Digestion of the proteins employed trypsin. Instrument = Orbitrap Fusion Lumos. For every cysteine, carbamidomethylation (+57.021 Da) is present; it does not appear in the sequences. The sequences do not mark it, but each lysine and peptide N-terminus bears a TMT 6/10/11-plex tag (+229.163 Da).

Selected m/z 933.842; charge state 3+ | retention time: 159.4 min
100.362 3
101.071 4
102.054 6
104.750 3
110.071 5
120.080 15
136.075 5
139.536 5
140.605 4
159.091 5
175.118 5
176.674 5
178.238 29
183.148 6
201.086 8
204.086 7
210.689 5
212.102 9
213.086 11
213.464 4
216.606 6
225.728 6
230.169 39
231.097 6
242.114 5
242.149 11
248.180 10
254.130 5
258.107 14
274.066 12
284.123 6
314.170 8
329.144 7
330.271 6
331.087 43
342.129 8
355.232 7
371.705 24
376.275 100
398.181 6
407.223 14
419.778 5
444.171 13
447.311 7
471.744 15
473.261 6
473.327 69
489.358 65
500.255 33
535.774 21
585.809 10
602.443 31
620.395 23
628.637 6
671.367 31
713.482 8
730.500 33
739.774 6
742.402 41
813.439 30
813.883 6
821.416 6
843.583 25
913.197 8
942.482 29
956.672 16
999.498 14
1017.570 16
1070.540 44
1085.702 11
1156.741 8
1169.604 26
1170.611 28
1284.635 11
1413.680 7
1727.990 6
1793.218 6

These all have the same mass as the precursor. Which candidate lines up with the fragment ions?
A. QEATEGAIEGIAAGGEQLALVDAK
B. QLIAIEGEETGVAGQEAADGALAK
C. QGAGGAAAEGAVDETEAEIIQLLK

Option C. How many b and y ions does each candidate match? 2 for A, 2 for B and 17 for C.

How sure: 99%
Fragment ions:
y1+ 376.275
y2+ 489.358
y3+ 602.443
y4+ 730.500
y5+ 843.583
y6+ 956.672
y7+ 1085.702
y8+ 1156.741
b6+ 671.367
b7+ 742.402
b8+ 813.439
b9+ 942.482
b10+ 999.498
b11+ 1070.540
b12+ 1169.604
b13+ 1284.635
b14+ 1413.680
int AE 201.086
int ET-H2O 213.086
int ET 231.097
int IQ 242.149
int AEG 258.107
int AEI 314.170
int AAEG 329.144
int IIQ 355.232
imm(Q) 101.071
imm(E) 102.054
intact tag 230.169
b12+ M+1 1170.611